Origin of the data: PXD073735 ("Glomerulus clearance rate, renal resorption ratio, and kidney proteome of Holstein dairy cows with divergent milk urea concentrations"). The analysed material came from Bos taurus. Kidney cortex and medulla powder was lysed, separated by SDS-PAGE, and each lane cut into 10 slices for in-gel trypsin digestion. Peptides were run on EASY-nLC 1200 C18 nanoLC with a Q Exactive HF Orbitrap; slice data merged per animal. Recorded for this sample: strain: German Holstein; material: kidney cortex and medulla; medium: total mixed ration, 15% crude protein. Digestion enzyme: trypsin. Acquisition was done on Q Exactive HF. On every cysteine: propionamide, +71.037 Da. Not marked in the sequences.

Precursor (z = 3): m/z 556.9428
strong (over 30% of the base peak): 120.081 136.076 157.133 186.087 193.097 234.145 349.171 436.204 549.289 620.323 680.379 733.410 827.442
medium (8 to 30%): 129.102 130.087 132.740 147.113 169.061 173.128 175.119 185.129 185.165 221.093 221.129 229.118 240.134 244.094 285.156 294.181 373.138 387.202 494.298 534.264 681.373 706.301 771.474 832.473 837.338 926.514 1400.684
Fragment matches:
m/z 147.11: y_1 +K
m/z 234.15: y_2 +S
m/z 349.17: y_3 +D
m/z 436.20: y_4 +S
m/z 549.29: y_5 +L
m/z 620.32: y_6 +A
m/z 733.41: y_7 +L
m/z 832.47: y_8 +V
m/z 221.09: b_2 +GY
m/z 706.30: b_6
m/z 837.34: b_7 +M
m/z 129.10: y_1-H2O
m/z 130.09: y_1-NH3
m/z 193.10: a_2
m/z 157.13: internal LA-CO
m/z 185.13: internal LA
m/z 229.12: internal ID
m/z 244.09: internal DQ
m/z 373.14: internal DQE
m/z 136.08: immonium Y
ID: GYIDQEMVLALSDSK 99%
Modifications: none; Chemical formula: C72H117N17O26S; Calculated monoisotopic mass: 1667.8076 Da; Error: -0.6 ppm; Intensity explained: 54%; Cleavages seen: 10 of 14; Protein: Epiplakin 1 (EPPK1, A0A3Q1LMV9); Residues: 1067-1081; Taxon: Bos taurus; Neutral mass: 1667.807 Da; Order not fixed by the main ion series: G1-Y2, I3-E6